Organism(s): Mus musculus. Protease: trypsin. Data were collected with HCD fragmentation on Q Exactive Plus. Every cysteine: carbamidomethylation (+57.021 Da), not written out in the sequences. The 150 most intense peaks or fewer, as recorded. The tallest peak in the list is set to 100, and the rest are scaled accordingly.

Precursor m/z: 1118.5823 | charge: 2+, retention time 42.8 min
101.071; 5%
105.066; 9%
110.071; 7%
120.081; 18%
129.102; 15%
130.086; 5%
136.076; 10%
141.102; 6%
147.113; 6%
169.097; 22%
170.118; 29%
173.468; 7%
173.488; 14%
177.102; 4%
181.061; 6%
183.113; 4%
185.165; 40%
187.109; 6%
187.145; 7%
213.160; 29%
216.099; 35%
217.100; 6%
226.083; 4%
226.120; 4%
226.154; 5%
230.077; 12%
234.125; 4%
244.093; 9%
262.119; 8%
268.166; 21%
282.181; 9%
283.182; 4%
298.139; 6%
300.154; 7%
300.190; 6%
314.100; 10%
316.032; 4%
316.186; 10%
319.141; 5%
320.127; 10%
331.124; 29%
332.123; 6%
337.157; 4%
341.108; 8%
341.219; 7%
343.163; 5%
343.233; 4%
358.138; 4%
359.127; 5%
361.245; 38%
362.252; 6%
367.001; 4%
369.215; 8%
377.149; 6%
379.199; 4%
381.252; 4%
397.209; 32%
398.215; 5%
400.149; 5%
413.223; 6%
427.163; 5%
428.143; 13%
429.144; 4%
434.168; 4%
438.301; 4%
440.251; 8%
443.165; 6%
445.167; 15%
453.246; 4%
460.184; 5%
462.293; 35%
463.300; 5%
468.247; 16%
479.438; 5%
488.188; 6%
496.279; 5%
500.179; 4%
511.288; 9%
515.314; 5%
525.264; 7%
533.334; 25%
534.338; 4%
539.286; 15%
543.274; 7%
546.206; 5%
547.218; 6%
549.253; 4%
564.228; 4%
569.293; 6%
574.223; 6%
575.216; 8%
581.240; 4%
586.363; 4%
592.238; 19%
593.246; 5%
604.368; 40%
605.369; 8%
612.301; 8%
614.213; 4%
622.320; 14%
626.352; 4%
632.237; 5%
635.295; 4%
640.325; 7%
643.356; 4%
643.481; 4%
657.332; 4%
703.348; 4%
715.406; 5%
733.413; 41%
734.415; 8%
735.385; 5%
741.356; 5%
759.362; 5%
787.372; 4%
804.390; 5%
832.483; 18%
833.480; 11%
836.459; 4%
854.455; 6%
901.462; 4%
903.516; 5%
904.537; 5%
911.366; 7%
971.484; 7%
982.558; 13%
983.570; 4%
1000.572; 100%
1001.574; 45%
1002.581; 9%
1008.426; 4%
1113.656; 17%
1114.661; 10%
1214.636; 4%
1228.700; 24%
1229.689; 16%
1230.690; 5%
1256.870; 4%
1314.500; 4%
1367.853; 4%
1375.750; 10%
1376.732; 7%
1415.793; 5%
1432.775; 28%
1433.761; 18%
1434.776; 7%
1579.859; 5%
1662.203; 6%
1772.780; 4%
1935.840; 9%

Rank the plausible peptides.
1. LVSQDNFGFDLPAVEAATK[hydroxyisobutyryl]K (confidence 0.90)

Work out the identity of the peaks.
1000.572 y9, 1001.574 y9 M+1, 733.413 y6, 185.165 a2, 604.368 y5, 361.245 y2, 462.293 y3, 216.099 SQ internal, 397.209 DLPA internal, 331.124 SQD internal, 213.160 b2, 1432.775 y13, 533.334 y4, 1228.700 y11, 169.097 PA internal, 268.166 PAV internal, 832.483 y7, 120.081 immonium F, 1113.656 y10, 468.247 PAVEA internal, 445.167 SQDN internal, 539.286 PAVEAA internal, 129.102 y1-H2O, 982.558 y9-H2O, 230.077 DN internal, 833.480 y7 M+1, 1114.661 y10 M+1, 316.186 TK[hydroxyisobutyryl] internal, 320.127 GFD internal, 1375.750 y12, 1002.581 y9 M+2, 244.093 QD internal, 282.181 b3-H2O, 605.369 y5 M+1, 262.119 NF internal, 734.415 y6 M+1, 543.274 b5, 300.154 AVE internal, 525.264 b5-H2O, 147.113 y1, 187.109 VS internal, 377.149 DNF internal, 217.100 SQ internal M+1, 300.190 b3, 141.102 PA-CO internal, 362.252 y2 M+1, 903.516 y8, 398.215 DLPA internal M+1, 515.314 y4-H2O, 130.086 y1-NH3, 1579.859 y14, 715.406 y6-H2O, 101.071 immonium Q, 319.141 NFG internal, 463.300 y3 M+1, 804.390 b7, 534.338 y4 M+1, 586.363 y5-H2O, 343.233 y2-H2O, 234.125 NF-CO internal, 657.332 b6, 381.252 LPAV internal, 283.182 b3-H2O M+1, 983.570 y9-H2O M+1, 787.372 b7-NH3, 358.138 QDN internal, 434.168 DNFG internal

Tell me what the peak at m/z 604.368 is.
The ion observed at m/z 604.368 is y5. It represents the last 5 residues (AATKK), charge 1+.

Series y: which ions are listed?
y1, y2, y3, y4, y5, y6, y7, y8, y9, y10, y11, y12, y13 and y14.